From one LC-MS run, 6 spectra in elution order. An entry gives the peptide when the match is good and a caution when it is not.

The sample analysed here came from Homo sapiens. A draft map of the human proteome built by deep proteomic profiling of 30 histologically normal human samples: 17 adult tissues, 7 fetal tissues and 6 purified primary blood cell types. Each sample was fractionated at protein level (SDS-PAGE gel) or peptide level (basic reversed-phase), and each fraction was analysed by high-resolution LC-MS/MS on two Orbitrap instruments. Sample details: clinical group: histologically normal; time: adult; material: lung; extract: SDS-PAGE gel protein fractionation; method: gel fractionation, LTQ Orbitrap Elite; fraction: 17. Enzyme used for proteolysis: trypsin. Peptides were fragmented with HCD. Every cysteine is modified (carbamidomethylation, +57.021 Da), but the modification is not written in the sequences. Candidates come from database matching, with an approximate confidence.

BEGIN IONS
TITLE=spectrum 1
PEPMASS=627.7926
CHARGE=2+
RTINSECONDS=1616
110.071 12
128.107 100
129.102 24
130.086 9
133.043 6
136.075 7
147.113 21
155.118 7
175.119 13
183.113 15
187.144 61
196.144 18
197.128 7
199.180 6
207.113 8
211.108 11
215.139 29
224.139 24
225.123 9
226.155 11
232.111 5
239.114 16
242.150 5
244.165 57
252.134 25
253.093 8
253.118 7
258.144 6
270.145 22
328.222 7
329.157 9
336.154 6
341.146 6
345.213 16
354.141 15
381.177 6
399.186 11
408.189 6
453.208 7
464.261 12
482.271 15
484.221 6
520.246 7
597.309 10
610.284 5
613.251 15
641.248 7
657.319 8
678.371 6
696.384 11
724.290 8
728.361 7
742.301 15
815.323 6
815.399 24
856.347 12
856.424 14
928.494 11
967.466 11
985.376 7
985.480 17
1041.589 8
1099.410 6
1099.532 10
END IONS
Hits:
- (ac)-LNECVDHTPK, probability 99%
Formula: C52H83N15O19S; Theoretical neutral mass: 1253.5710 Da; Cleavages seen: 6 of 9
Peak labels: 110.07 imm H; 128.11 a1; 129.10 y1-18; 130.09 y1-17; 133.04 imm C(cam); 147.11 y1; 226.16 y2-18; 242.15 a2; 244.17 y2; 252.13 b2-18; 253.12 b2-17; 270.15 b2; 345.21 y3; 354.14 int DHT; 381.18 b3-18; 399.19 b3; 453.21 int VDHT; 464.26 y4-18; 482.27 y4; 484.22 y8-18(2+)

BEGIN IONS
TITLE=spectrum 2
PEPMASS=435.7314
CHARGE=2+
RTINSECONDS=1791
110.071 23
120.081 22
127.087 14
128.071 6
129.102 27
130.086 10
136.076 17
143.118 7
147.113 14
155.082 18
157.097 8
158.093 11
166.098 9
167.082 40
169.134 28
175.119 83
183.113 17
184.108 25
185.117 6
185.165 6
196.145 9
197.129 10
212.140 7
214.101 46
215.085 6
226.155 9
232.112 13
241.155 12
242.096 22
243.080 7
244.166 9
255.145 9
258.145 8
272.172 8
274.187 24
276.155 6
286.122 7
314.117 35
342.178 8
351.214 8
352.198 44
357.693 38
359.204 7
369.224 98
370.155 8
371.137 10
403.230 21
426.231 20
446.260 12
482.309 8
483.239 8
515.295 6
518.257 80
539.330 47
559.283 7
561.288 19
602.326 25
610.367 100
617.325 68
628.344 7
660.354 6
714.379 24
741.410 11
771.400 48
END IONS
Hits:
- QMAGLPPR as its M+1 isotope, probability 90%
Formula: C37H64N12O10S; Theoretical neutral mass: 868.4589 Da; Cleavages seen: 7 of 7
Peak labels: 158.09 y1-17; 175.12 y1; 232.11 a2; 242.10 b2-18; 243.08 b2-17; 255.15 y2-17; 272.17 y2; 314.12 b3-17; 351.21 y3-18; 352.20 y3-17; 369.22 y3; 370.16 b4-18; 371.14 b4-17; 426.23 parent-18(2+); 482.31 y4; 483.24 b5-18; 539.33 y5; 610.37 y6; 741.41 y7

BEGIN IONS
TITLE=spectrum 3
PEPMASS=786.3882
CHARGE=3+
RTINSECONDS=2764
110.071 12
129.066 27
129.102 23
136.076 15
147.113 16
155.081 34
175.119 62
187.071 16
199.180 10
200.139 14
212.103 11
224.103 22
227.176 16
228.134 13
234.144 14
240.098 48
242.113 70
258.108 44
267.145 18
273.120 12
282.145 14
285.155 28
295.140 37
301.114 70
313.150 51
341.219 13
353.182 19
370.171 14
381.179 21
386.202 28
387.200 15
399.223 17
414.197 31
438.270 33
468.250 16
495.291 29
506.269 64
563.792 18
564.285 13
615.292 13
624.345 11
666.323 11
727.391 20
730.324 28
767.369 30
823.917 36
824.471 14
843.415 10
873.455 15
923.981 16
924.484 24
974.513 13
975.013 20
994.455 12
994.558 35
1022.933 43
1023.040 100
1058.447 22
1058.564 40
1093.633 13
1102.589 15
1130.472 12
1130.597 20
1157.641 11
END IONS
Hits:
- PGSAPTTVIYEDN(deam)QRPSGVPDR, probability 55%
- PGSAPTTVIYEDNQRPSGVPDR as its M+1 isotope, probability 30%
- another sequence or form, probability 15%
The 1 Da shift has two readings: isotope or deamidation.
Peak labels (best match): 136.08 imm Y; 155.08 b2; 175.12 y1; 224.10 b3-18; 242.11 b3; 273.12 y2-17; 285.16 a4; 295.14 b4-18; 313.15 b4; 370.17 y3-17; 387.20 y3; 399.22 int PTTV; 506.27 y9(2+)

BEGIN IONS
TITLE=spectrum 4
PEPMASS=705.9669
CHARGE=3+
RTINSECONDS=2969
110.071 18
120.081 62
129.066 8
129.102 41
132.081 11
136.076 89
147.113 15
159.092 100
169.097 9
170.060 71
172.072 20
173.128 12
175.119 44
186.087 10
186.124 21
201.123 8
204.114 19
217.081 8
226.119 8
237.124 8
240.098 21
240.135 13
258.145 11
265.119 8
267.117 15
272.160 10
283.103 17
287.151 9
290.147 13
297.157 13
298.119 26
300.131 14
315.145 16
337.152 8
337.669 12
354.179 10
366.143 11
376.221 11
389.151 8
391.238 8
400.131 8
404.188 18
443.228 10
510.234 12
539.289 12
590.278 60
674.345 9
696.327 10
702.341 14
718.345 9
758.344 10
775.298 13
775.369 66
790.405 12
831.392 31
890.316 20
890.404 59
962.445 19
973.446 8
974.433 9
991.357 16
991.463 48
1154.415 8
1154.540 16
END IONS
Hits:
- GKEQCVEMYTDGQWNDR, probability 90%
Formula: C87H130N26O32S2; Theoretical neutral mass: 2114.8786 Da; Cleavages seen: 6 of 16
Peak labels: 136.08 imm Y; 159.09 imm W; 169.10 b2-17; 175.12 y1; 186.12 b2; 290.15 y2; 297.16 b3-18; 389.15 int CVE; 404.19 y3; 443.23 b4; 590.28 y4

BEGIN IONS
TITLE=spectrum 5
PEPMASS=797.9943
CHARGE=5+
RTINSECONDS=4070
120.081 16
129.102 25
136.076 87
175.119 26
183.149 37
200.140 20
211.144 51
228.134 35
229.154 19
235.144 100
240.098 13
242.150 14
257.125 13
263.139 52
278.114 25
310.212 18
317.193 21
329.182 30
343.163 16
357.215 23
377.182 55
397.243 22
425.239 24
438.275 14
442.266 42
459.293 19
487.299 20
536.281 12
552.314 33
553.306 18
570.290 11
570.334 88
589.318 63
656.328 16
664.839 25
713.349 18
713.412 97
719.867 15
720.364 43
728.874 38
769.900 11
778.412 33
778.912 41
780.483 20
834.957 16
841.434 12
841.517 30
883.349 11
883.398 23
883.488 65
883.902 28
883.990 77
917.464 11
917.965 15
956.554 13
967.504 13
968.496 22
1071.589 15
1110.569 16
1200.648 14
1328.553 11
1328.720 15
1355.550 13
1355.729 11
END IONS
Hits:
- VYNLDFNPPHVHGIDDVTGEPLVQQEDDKPEAVAAR as its M+1 isotope, probability 60%
- another sequence or form, probability 40%
Peak labels: 120.08 imm F; 136.08 imm Y; 175.12 y1; 235.14 a2; 242.15 int AVA; 263.14 b2; 310.21 int PLV; 317.19 y3; 343.16 int NLD; 377.18 b3; 438.28 int PLVQ; 487.30 y5; 536.28 y10(2+)

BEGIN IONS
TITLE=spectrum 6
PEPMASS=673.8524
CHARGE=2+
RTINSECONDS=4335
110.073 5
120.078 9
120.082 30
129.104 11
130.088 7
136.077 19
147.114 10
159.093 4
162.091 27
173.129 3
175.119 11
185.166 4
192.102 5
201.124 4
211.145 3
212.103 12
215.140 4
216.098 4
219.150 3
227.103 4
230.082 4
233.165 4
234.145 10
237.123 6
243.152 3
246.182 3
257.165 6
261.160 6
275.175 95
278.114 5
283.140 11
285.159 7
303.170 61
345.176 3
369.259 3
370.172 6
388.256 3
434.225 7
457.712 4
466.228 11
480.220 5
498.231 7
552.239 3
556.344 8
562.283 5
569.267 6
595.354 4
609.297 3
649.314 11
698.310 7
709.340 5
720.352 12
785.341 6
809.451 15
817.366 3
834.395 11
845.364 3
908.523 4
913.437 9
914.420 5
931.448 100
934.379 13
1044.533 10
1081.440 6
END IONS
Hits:
- (ac)-FLIPNASQAESK, probability 99%
Formula: C60H95N15O20; Theoretical neutral mass: 1345.6878 Da; Cleavages seen: 9 of 11
Peak labels: 120.08 imm F; 129.10 y1-18; 130.09 y1-17; 147.11 y1; 162.09 a1; 211.15 int IP; 212.10 int PN; 216.10 int SQ; 234.15 y2; 275.18 a2; 283.14 int PNA; 285.16 b2-18; 303.17 b2; 345.18 y3-18; 370.17 int PNAS; 388.26 a3; 434.23 y4; 457.71 y9-17(2+); 466.23 y9(2+); 498.23 int PNASQ; 562.28 y5; 569.27 int PNASQA; 649.31 y6; 720.35 y7; 817.37 y8-17; 834.40 y8; 913.44 y9-18; 914.42 y9-17; 931.45 y9; 1044.53 y10